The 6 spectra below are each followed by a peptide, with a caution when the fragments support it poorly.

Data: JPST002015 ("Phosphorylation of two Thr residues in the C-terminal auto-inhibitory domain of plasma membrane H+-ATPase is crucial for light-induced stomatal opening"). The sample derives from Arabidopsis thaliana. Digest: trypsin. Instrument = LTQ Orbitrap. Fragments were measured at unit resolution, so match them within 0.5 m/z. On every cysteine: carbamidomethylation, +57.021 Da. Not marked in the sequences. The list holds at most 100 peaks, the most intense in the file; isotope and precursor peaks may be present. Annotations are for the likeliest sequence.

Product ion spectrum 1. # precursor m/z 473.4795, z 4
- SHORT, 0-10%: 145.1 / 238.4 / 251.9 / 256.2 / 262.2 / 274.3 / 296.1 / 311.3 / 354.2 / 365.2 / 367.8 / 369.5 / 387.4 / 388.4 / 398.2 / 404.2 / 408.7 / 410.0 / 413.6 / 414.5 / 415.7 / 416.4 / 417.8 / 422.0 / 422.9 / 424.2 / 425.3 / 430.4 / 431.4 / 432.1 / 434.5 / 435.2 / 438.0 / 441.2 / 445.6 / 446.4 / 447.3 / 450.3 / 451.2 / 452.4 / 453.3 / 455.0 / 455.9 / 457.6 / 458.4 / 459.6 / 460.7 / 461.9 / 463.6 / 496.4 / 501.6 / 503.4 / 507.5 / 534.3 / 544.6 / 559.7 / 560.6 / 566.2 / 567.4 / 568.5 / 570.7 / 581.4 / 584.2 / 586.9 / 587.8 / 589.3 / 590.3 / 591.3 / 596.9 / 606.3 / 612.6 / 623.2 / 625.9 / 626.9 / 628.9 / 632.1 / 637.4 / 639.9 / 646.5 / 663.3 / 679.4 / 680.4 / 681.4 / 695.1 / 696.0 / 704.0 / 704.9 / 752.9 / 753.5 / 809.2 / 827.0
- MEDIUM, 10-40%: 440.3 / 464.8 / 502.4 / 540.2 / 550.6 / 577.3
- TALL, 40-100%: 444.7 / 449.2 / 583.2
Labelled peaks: 583.2 y14^3+; 457.6 y8-98^2+; 550.6 y14-98^3+; 596.9 b11-98^2+; 440.3 y7-18^2+ or b8^2+; 502.4 y4 or b5; 540.2 y13^3+ or b14^3+; 449.2 prec-98^4+
Candidates:
- GSELDHIKNES[+79.9663]VDLVR (uncertain)
- GS[+79.9663]ELDHIKNESVDLVR (uncertain)
Localization is not certain.
Measured neutral mass: 1889.889 Da

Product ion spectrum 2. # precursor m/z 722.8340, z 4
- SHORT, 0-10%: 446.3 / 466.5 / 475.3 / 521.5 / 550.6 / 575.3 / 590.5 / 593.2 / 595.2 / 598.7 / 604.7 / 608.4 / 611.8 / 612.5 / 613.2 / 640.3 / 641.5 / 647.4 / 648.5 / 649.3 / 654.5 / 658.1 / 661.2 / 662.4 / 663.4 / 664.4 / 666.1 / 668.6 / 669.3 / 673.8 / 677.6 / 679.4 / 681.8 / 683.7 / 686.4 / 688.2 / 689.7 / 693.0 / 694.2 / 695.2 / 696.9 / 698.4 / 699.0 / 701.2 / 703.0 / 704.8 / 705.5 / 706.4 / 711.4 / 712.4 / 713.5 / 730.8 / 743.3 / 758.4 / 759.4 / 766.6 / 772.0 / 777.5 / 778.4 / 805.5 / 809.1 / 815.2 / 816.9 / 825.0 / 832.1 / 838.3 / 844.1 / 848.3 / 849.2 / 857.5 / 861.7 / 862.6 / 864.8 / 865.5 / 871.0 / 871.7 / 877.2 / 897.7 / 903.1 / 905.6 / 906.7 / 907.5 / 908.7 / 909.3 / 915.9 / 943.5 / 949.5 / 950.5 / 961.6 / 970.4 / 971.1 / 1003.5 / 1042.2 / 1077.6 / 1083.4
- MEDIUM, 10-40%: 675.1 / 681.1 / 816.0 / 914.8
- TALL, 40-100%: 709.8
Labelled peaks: 662.4 y6; 777.5 y7 +D; 949.5 y9 +TA; 825.0 b14^2+; 906.7 b15^2+ +Y; 681.1 b17^3+ +QT; 704.8 b18^3+ +A; 705.5 b6-98; 693.0 b12-18^2+; 816.0 b14-18^2+; 675.1 b17-18^3+; 663.4 y6 M+1; 706.4 b6-98 M+1; 778.4 y7 M+1; 950.5 y9 M+1
Candidates:
- ERPRS[+79.9663]PPTNSLSMDYQTADSESVLK (uncertain)
- ERPRSPPTNSLS[+79.9663]MDYQTADSESVLK (outside chance)
- ERPRSPPTNS[+79.9663]LSMDYQTADSESVLK (outside chance)
Localization is not certain.
Measured neutral mass: 2887.307 Da

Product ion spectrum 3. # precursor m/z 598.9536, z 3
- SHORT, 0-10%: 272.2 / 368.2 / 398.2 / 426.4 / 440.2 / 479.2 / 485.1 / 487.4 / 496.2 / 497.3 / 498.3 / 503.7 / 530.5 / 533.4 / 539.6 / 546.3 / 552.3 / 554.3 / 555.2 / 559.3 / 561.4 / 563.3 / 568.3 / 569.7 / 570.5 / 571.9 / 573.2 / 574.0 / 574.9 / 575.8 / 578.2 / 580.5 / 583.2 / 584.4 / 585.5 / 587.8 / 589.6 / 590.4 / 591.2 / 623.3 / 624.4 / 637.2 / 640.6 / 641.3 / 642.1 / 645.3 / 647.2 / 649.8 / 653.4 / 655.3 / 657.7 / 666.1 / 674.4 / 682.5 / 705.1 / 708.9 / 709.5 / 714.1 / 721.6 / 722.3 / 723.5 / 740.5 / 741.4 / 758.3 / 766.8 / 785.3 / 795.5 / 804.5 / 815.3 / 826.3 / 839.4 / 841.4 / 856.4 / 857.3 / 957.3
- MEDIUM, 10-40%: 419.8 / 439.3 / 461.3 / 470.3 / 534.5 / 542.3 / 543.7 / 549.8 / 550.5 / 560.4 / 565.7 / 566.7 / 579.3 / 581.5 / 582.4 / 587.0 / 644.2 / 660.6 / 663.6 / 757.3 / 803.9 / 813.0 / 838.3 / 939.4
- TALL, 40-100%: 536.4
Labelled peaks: 487.4 y4; 741.4 y6 +SS[+79.9663]; 838.3 y7 +P; 939.4 y8 +T; 543.7 y9^2+ +M[+15.9949]; 649.8 y11^2+ +VL; 813.0 y14^2+ +PTQ; 497.3 b5; 709.5 b7 +VL; 856.4 b8 +M[+15.9949]; 579.3 b6-17; 419.8 y7^2+ or b8-18^2+; 566.7 prec-98^3+; 839.4 y7 M+1; 857.3 b8 M+1
Candidates:
- VAPTQVLM[+15.9949]TPSS[+79.9663]PQSR (favoured)
- VAPTQVLM[+15.9949]TPS[+79.9663]SPQSR (outside chance)
Localization is not certain.
Measured neutral mass: 1793.839 Da

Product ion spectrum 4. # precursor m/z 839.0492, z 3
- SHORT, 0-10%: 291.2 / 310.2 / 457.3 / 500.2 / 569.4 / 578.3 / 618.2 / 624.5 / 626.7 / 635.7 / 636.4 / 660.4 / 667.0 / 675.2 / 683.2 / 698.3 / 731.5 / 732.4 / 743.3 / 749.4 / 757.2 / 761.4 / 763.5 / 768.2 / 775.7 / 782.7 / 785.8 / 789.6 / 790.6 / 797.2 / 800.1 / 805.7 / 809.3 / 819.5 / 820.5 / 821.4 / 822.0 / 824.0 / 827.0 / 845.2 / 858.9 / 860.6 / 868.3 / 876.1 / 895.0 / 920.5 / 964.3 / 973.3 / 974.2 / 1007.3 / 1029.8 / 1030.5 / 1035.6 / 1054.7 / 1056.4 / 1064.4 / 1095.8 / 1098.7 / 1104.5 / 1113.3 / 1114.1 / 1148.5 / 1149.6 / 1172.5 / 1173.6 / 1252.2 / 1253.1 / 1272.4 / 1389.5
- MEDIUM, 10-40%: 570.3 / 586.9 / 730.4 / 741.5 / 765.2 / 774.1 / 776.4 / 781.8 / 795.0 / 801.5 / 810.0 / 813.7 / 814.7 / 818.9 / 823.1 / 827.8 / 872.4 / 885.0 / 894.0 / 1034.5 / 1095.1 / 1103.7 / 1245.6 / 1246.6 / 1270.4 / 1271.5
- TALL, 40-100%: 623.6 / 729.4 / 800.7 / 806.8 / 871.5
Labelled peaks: 291.2 y3 +SGK; 729.4 y7; 871.5 y9 +AA; 1034.5 y10 +Y; 1148.5 y11 +N; 1245.6 y12 +P; 623.6 y12^2+; 667.0 y13^2+ +S; 973.3 y18^2+; 1103.7 y20^2+ +FL; 781.8 y21^3+ +H; 310.2 b3 +DGH; 457.3 b4 +F; 570.3 b5 +L; 698.3 b6 +K; 1270.4 b11; 741.5 b13^2+ +PN; 823.1 b14^2+ +Y; 894.0 b16^2+ +AA; 1113.3 b20^2+; 860.6 y17-98^2+; 1054.7 y20-98^2+; 586.9 b11-98^2+; 774.1 b14-98^2+; 845.2 b16-98^2+; 885.0 b16-18^2+; 800.7 y22^3+ or y8; 1172.5 b11-98 or y21^2+; 806.8 prec-98^3+; 730.4 y7 M+1; 872.4 y9 M+1; 1035.6 y10 M+1; 1246.6 y12 M+1; 1271.5 b11 M+1
Candidates:
- DGHFLKTS[+79.9663]CGSPNYAAPEVISGK (favoured)
- DGHFLKT[+79.9663]SCGSPNYAAPEVISGK (outside chance)
- DGHFLKTSCGS[+79.9663]PNYAAPEVISGK (outside chance)
Localization is not certain.
Measured neutral mass: 2514.126 Da

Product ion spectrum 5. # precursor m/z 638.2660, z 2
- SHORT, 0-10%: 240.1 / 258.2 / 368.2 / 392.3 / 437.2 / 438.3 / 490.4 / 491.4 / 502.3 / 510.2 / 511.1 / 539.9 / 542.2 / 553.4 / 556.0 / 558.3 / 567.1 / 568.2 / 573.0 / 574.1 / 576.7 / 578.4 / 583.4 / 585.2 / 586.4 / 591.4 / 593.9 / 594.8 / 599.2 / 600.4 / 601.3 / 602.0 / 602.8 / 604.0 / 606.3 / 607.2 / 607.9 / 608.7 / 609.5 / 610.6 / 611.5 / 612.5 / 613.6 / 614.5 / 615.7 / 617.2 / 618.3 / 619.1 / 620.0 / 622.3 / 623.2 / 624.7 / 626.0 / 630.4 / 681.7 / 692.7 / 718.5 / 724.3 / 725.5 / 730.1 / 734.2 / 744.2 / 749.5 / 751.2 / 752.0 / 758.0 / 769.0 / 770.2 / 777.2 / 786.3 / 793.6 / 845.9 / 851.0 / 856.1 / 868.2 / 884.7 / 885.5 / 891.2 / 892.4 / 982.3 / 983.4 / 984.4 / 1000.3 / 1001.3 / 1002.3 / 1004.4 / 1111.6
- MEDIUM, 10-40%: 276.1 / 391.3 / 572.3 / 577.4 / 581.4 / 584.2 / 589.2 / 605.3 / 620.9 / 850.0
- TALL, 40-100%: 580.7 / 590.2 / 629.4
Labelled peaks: 276.1 y2 +EK; 391.3 y3 +D; 490.4 y4 +V; 577.4 y5 +S; 786.3 b6; 1000.3 b8 +VD; 258.2 y2-18; 240.1 b2-17; 368.2 b3-17; 982.3 b8-18; 589.2 prec-98^2+; 629.4 prec-18^2+; 392.3 y3 M+1; 491.4 y4 M+1; 578.4 y5 M+1
Candidates:
- QQQS[+79.9663]FSVDEK (secure)
Precursor mass error: -0.4 ppm
Explained intensity: 27%
Bonds covered: 4 of 9
Measured neutral mass: 1274.517 Da
Order not shown by the fragments: Q1-F5, E9-K10

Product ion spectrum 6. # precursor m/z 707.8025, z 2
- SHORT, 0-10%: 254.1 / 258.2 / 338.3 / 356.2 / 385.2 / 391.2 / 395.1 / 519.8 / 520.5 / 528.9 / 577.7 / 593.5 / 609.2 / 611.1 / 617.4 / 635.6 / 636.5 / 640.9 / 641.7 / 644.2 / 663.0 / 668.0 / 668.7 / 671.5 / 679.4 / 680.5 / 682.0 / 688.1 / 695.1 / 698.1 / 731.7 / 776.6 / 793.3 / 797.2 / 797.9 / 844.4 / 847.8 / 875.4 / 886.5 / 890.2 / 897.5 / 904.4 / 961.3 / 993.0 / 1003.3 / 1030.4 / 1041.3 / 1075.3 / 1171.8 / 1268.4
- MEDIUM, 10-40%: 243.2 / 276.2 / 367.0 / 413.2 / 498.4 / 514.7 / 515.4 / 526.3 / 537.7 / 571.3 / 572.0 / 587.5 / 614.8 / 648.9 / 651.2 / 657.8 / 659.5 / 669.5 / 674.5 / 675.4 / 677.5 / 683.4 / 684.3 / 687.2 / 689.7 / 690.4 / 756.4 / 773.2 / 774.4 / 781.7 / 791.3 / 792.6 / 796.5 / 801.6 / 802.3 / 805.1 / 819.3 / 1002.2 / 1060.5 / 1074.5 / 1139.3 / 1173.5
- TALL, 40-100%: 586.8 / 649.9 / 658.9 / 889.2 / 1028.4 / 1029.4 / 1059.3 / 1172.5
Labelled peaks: 276.2 y2 +EK; 391.2 y3 +D; 889.2 y7; 1002.2 y8 +L; 1059.3 y9 +G; 1172.5 y10 +L; 586.8 y10^2+; 243.2 b2 +IE; 356.2 b3 +L; 413.2 b4 +G; 526.3 b5 +L; 1139.3 b10; 1268.4 b11 +E; 791.3 y7-98; 904.4 y8-98; 961.3 y9-98; 1074.5 y10-98; 537.7 y10-98^2+; 338.3 b3-18; 395.1 b4-18; 385.2 a4; 658.9 prec-98^2+; 890.2 y7 M+1; 1003.3 y8 M+1; 1060.5 y9 M+1; 1173.5 y10 M+1
Candidates:
- IELGLS[+79.9663]SDEDEK (uncertain)
- IELGLSS[+79.9663]DEDEK (uncertain)
Localization is not certain.
Measured neutral mass: 1413.590 Da